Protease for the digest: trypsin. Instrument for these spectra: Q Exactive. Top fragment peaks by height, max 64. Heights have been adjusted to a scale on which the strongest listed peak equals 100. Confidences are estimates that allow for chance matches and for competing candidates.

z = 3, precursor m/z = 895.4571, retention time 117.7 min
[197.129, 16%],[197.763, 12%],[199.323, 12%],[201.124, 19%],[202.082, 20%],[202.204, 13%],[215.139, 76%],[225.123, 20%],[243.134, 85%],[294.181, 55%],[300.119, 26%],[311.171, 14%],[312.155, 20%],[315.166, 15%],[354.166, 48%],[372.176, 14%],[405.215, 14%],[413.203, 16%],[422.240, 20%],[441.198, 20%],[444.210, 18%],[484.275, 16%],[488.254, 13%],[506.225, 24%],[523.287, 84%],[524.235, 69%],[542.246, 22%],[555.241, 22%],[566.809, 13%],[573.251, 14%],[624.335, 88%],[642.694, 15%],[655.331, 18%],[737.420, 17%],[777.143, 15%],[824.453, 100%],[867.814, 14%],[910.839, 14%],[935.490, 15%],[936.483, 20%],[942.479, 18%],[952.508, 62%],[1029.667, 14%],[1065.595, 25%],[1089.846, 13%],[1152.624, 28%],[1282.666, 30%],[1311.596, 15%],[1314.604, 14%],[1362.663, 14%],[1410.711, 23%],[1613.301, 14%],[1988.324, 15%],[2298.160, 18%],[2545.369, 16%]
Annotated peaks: y2 = 294.181, y3 = 422.240, y4 = 523.287, y5 = 624.335, y6 = 737.420, y7 = 824.453, y8 = 952.508, y9 = 1065.595, y10 = 1152.624, y12 = 1410.711, b2 = 243.134, b3 = 372.176, y3-17 = 405.215, y8-17 = 935.490, b2-18 = 225.123, b3-18 = 354.166, b4-18 = 441.198, b5-18 = 542.246, b6-18 = 655.331, b9-18 = 942.479, a2 = 215.139, int LS = 201.124, int SN = 202.082, int SNL = 315.166, int SNLE = 444.210
Ranking: {"ELESTLSTVSNLEESIQSLTTQFK": "very high, 99%"}
Calculated mass: 2683.3440 Da | Mass error: +2.0 ppm | Share of listed intensity explained: 63% | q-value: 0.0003 | Neutral mass: 2683.349 Da | Order taken from the database: E1-L2, S4-L12, F23-K24